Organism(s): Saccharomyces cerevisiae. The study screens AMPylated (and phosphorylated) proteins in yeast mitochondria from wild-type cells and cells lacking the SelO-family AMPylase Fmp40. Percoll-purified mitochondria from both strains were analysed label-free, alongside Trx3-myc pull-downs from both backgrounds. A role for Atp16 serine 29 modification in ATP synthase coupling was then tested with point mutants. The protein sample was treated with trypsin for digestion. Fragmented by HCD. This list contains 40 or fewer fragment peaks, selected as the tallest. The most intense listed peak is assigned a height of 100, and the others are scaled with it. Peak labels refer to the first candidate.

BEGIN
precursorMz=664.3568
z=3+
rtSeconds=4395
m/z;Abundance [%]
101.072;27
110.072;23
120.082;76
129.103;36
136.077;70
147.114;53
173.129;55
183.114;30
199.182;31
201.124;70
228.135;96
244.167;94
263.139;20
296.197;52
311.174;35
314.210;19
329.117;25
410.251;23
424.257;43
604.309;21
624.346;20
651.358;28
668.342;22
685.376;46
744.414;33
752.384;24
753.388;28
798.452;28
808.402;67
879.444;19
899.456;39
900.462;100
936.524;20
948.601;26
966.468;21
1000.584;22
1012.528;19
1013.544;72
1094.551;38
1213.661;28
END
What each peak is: 147.11: y1 +K, 244.17: y2 +P, 604.31: y5 +M[+15.9949]NV, 808.40: y7 +GF, 879.44: y8 +A, 966.47: y9 +S, 1094.55: y11 +GA, 228.14: b2 +LN, 685.38: b7, 798.45: b8 +L, 129.10: y1-H2O, 668.34: b7-NH3, 936.52: b10-H2O, 311.17: int(NVP), 424.26: int(PGGVL), 120.08: immonium F
Interpretation: LNFPGGVLVGASAGFM[+15.9949]NVPK
Confidence: very high
Calculated mass: 1990.0346 Da; Explained intensity: 45%; Backbone bonds with an ion: 10 of 19; Protein's organism: Saccharomyces cerevisiae